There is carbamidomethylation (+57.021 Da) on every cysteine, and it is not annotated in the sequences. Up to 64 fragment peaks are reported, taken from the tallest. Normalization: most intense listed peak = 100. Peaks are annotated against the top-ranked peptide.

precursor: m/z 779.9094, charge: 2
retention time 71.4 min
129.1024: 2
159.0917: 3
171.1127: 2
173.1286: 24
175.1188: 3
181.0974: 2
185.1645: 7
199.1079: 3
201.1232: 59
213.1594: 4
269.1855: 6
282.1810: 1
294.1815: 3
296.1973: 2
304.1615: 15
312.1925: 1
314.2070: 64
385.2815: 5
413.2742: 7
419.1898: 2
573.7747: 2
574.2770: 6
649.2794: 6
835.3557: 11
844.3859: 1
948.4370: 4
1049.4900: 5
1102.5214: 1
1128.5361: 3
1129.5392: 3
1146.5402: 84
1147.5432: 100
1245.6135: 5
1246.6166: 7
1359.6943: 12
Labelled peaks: y1 +R (175.1188) | y2 +E (304.1615) | y3 +D (419.1898) | y5 +TE (649.2794) | y6 +W (835.3557) | y7 +L (948.4370) | y8 +T (1049.4900) | y9 +P (1146.5402) | y9++ (573.7747) | y10 +V (1245.6135) | b2 +TV (201.1232) | b3 +L (314.2070) | b4 +V (413.2742) | y9-H2O (1128.5361) | b3-H2O (296.1973) | a2 (173.1286) | a4 (385.2815) | int. PT-CO (171.1127) | int. PT-H2O (181.0974) | int. VL-CO (185.1645) | int. PT (199.1079) | int. VL (213.1594) | int. PTL-H2O (294.1815) | int. PTL (312.1925) | imm W (159.0917) | y9-H2O iso1 (1129.5392) | y9 iso1 (1147.5432) | y10 iso1 (1246.6166)
Candidates, best first:
- TVLVPTLWTEDER, 0.99
PTMs: none
Chemical formula: C70H111N17O23
Monoisotopic mass: 1557.8039 Da
Precursor mass error: +0.2 ppm
Explained intensity: 94%
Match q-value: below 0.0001
Source protein: SET domain-containing protein (SMACR_06551, A0A8S8ZS57)
Position in protein: 124-136
Taxon: Sordaria macrospora
Precursor neutral mass: 1557.804 Da

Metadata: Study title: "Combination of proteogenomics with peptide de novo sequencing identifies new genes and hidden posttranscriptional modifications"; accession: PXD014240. The sample comes from Sordaria macrospora. Recorded for this sample: strain: R19027 (wild type); genotype: wild type; genome: PRJNA391581; material: mycelium; time: 7 days; medium: BMM liquid medium; method: trypsin digestion, pH 8. Digest: trypsin.